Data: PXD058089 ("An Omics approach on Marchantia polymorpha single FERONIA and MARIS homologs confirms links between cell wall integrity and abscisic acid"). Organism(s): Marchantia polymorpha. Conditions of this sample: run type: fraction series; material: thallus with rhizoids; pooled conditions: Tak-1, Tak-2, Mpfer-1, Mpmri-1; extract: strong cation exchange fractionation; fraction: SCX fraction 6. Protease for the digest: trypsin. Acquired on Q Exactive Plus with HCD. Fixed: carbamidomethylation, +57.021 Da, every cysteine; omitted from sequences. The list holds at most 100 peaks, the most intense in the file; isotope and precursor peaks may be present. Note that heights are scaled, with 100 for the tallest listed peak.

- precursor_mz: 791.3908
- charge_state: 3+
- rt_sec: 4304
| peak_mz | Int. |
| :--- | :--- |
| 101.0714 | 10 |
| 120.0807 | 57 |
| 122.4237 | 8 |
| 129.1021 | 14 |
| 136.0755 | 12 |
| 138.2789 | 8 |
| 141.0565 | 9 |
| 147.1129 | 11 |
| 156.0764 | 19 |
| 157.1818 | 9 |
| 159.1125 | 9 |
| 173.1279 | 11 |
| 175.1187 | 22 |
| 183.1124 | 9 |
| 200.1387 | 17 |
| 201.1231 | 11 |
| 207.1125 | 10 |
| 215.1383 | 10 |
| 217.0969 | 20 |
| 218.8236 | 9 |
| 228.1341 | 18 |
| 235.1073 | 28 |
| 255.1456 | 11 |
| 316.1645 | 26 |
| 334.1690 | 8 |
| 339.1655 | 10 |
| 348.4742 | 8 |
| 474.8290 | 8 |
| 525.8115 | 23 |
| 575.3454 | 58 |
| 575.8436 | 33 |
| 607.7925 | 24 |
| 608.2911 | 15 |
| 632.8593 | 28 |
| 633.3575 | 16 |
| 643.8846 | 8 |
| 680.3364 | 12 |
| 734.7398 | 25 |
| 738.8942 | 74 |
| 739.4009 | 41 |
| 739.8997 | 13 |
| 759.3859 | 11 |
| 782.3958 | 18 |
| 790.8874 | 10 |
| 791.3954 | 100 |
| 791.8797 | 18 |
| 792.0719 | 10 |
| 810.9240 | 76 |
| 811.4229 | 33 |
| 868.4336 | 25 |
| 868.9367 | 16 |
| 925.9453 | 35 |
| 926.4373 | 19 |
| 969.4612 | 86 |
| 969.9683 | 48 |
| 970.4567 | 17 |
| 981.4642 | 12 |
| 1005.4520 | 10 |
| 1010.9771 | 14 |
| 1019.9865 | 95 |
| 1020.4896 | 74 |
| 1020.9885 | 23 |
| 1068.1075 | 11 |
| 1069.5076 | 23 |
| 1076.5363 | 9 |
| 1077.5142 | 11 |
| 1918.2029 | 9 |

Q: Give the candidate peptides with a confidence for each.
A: FSVTSDDGSPDDVPQAAAAPLRR
Posterior probability: 99%

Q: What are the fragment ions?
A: imm Q at 101.0714, imm F at 120.0807, VT-28 internal at 173.1279, y1 at 175.1187, VT-18 internal at 183.1124, VT internal at 201.1231, a2 at 207.1125, b2-18 at 217.0969, b2 at 235.1073, b3-18 at 316.1645, b3 at 334.1690, y10^2+ at 525.8115, y11^2+ at 575.3454, y11^2+ iso1 at 575.8436, y12^2+ at 632.8593, y12^2+ iso1 at 633.3575, y14^2+ at 738.8942, y14^2+ iso1 at 739.4009, y14^2+ iso2 at 739.8997, y16^2+ at 810.9240, y16^2+ iso1 at 811.4229, y17^2+ at 868.4336, y17^2+ iso1 at 868.9367, y18^2+ at 925.9453, y19^2+ at 969.4612, y19^2+ iso1 at 969.9683, y20-18^2+ at 1010.9771, y20^2+ at 1019.9865, y20^2+ iso1 at 1020.4896, y20^2+ iso2 at 1020.9885, y21^2+ at 1069.5076